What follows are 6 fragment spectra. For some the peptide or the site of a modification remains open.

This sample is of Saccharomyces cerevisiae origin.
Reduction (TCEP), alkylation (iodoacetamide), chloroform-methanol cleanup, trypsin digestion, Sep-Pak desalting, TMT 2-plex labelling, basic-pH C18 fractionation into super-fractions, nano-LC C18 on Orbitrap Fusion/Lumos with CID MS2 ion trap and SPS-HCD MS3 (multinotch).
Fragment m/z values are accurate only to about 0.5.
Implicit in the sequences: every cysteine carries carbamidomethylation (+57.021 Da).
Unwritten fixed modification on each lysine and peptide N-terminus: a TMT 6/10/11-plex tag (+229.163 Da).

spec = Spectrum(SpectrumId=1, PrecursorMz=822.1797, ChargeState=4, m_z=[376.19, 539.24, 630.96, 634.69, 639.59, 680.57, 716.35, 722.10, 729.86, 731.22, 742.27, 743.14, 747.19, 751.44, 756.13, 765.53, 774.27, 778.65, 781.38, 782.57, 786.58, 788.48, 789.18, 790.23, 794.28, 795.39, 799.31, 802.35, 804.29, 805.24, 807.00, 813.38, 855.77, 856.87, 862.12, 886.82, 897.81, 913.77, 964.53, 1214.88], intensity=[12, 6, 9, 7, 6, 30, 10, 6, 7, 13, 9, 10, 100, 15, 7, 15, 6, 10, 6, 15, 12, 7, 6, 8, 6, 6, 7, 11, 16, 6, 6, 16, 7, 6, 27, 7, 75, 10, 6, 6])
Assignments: none made
Top candidate: unknown
Neutral mass: 3284.690 Da

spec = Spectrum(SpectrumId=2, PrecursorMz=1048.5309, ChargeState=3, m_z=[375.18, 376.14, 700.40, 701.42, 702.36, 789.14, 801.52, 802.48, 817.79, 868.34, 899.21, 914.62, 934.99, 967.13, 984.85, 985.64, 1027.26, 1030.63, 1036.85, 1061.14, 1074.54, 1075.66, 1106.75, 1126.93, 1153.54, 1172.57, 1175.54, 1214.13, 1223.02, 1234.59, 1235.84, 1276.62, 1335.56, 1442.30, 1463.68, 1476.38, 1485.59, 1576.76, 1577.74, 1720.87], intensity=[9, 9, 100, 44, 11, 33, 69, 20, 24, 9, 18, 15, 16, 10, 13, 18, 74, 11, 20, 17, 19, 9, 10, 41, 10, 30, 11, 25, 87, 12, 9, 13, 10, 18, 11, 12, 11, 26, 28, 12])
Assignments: none made
Top candidate: no confident match
Neutral mass: 3142.571 Da

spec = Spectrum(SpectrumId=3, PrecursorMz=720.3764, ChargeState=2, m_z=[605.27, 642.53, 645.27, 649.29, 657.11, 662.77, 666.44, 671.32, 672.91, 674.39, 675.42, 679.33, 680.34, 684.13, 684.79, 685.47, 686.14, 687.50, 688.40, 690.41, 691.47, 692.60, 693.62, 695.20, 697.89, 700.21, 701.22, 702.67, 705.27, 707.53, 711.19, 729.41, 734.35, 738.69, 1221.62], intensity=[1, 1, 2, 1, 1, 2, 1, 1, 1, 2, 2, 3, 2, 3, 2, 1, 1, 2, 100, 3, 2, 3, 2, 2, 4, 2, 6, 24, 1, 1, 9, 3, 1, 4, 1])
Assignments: none made
Top candidate: not identified
Neutral mass: 1438.738 Da

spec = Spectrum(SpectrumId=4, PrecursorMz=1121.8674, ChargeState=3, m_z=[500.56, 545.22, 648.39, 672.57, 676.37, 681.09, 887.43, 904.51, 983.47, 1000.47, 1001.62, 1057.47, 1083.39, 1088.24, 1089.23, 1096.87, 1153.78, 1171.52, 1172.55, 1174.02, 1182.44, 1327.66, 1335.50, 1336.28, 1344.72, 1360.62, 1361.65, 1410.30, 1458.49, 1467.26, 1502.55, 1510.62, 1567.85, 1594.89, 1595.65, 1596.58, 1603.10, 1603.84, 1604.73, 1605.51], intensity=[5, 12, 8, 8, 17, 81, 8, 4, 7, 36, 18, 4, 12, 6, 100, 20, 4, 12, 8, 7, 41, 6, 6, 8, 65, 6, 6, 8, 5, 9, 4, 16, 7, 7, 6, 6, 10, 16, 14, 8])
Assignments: none made
Top candidate: no reliable match
Neutral mass: 3362.580 Da

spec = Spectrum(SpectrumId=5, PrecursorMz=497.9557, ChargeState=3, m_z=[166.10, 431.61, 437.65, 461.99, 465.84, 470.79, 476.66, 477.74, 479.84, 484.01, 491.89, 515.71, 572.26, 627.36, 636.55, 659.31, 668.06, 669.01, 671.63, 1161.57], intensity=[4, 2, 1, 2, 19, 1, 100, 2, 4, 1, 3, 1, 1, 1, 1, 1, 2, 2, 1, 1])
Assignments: none made
Top candidate: unknown
Neutral mass: 1490.845 Da

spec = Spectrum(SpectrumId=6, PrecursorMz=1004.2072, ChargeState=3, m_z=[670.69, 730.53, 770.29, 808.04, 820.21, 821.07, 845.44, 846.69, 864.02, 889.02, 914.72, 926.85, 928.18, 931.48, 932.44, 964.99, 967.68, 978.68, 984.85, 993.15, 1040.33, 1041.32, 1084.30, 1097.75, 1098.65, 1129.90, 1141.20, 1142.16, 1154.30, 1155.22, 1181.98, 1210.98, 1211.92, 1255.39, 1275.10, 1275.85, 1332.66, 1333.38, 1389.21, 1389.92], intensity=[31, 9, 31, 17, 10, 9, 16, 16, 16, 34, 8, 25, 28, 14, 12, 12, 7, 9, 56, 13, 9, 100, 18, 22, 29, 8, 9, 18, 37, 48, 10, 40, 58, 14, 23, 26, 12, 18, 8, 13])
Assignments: 670.69 -> b9²⁺, 730.53 -> b4, 820.21 -> b12²⁺, 845.44 -> b5, 914.72 -> y16²⁺, 931.48 -> y8, 978.68 -> y17²⁺, 1097.75 -> b17²⁺, 1141.20 -> y20²⁺, 1154.30 -> b18²⁺, 1210.98 -> b19²⁺, 1275.10 -> b20²⁺, 1332.66 -> b21²⁺, 1389.21 -> b22²⁺
Top candidate: CIQVDPIQRPTTSQLLNLLQDLDT (secure, 99%)
From protein: Serine/threonine-protein kinase ENV7 (ENV7, Q12003); Neutral mass: 3009.600 Da; Order not shown by the fragments: C1-V4, P6-I7, P10-T12, S13-L16, D23-T24